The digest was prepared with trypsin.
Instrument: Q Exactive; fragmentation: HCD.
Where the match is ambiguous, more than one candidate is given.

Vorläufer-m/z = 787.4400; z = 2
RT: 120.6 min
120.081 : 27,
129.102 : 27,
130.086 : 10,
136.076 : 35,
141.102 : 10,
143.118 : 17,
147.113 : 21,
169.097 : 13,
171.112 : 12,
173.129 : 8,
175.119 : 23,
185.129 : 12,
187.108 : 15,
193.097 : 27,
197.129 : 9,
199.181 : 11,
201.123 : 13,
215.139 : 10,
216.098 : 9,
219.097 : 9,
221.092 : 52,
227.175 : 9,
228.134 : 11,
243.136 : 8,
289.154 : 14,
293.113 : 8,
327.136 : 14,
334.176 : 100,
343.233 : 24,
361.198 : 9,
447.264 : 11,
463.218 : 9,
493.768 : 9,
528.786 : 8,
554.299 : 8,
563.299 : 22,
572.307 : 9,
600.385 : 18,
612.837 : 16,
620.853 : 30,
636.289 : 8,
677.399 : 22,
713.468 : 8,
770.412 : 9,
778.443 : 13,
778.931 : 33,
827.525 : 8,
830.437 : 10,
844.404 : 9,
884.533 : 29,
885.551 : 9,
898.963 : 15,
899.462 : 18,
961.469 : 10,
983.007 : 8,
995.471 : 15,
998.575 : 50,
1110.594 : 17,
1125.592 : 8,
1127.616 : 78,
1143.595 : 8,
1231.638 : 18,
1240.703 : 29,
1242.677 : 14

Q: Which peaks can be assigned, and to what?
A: 129.10 is y1-18; 130.09 is y1-17; 136.08 is imm(Y); 147.11 is y1; 193.10 is a2; 197.13 is internal-PV; 199.18 is internal-LI-28; 215.14 is internal-LT; 221.09 is b2; 227.18 is internal-LI; 228.13 is internal-NL; 243.14 is internal-IE; 334.18 is b3; 343.23 is y3; 447.26 is b4; 600.39 is y5; 620.85 is y11^2; 677.40 is y12^2; 713.47 is y6; 778.44 is precursor-18^2; 778.93 is precursor-17^2; 884.53 is y8; 998.58 is y9; 1110.59 is y10-17; 1127.62 is y10; 1231.64 is b11; 1240.70 is y11

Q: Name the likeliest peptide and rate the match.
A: GYLIENGNLTRPVK
Est. probability: 99%
Not ruled out: none close